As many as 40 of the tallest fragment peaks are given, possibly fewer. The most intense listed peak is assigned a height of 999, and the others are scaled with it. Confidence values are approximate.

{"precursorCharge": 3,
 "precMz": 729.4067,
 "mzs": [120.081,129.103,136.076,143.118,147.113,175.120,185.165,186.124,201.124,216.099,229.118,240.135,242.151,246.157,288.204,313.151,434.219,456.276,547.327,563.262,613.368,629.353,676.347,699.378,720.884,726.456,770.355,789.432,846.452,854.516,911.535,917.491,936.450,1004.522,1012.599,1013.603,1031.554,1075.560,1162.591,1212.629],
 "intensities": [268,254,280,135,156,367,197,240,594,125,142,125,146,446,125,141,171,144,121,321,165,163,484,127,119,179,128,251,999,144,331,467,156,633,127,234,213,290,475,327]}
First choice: LVK(+57.02)SQLQGLSASAGLLEQMR [0.70] / anything else [0.30]
Peak identities:
y(1) 175.120
a(2) 185.165
internal LS 201.124
internal SQ 216.099
internal QL 242.151
y(3) 434.219
b(10)-H2O²⁺ 547.327
y(4) 563.262
b(5) 613.368
y(5) 676.347
b(6) 726.456
y(6) 789.432
y(7) 846.452
b(7) 854.516
b(8) 911.535
y(8) 917.491
y(9) 1004.522
y(10) 1075.560
y(11) 1162.591

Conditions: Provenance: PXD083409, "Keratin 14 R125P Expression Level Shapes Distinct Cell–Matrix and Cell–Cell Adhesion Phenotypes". The origin of the sample is Homo sapiens. Experimental condition: material: integrin adhesion complexes from keratinocytes; time: 72 h culture; extract: DTBP-crosslinked integrin adhesion complex isolation, in-gel trypsin digestion. Enzyme: trypsin. Instrument = Q Exactive HF.